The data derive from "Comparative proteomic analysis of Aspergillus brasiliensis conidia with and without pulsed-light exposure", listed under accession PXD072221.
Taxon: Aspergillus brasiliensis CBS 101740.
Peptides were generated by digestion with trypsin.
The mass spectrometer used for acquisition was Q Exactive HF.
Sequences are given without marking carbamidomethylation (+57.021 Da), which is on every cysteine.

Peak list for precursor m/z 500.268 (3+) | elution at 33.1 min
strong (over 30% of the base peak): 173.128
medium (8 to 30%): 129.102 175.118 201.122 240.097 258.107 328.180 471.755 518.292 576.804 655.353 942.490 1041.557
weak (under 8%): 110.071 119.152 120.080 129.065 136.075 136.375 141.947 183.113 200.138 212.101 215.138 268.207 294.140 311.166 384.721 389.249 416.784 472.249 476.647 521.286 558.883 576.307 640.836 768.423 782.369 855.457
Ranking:
  SLEQVSSLHETIR: almost certain
Mods: none; Elemental formula: C63H107N19O23; Explained intensity: 80%; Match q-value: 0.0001; Precursor neutral mass: 1497.782 Da; Residues the ladder does not order: S1-L2, E3-Q4, T11-I12
Peak annotations:
mz,ion
110.07,Imm-H
173.13,a2
175.12,y1
183.11,b2-H2O
201.12,b2
215.14,internal TI
240.10,internal EQ-H2O
258.11,internal EQ
328.18,y5^2+
384.72,y6^2+
389.25,y3
471.76,y8^2+
518.29,y4
521.29,y9^2+
576.31,y10-H2O^2+
576.80,y10-NH3^2+
640.84,y11-H2O^2+
655.35,y5
768.42,y6
855.46,y7
942.49,y8
1041.56,y9